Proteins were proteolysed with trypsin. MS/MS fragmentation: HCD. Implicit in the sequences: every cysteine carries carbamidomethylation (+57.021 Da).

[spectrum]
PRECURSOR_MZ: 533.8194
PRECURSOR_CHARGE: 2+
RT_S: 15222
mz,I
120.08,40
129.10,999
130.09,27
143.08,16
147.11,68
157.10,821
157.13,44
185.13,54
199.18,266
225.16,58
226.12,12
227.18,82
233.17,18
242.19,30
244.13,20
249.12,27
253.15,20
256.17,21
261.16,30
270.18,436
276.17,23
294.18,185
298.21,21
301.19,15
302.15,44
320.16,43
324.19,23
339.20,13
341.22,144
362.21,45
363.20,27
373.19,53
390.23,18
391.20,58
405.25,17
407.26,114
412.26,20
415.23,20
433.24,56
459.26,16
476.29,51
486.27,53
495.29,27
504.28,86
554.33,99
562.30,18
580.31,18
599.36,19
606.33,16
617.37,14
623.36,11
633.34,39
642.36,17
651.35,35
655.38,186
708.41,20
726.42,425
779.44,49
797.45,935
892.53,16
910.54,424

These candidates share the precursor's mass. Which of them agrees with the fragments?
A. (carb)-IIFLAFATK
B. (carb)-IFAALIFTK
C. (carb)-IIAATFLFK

(carb)-IIAATFLFK (C).

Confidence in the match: high
Fragment ions: imm(F) 120.08, a1 129.10, y1-17 130.09, int. AA 143.08, y1 147.11, b1 157.10, int. IA-28 157.13, int. IA 185.13, int. AAT-18 226.12, int. FL-28 233.17, a2 242.19, int. AAT 244.13, int. TF 249.12, int. IAA 256.17, int. FL 261.16, b2 270.18, y2-18 276.17, y2 294.18, int. ATF-18 302.15, int. ATF 320.16, b3 341.22, int. TFL 362.21, y7-18(2+) 390.23, int. AATF 391.20, y3 407.26, b4 412.26, int. ATFL 433.24, b5-18 495.29, y4 554.33, b6-18 642.36, y5 655.38, y6-18 708.41, y6 726.42, y7-18 779.44, y7 797.45, y8-18 892.53, y8 910.54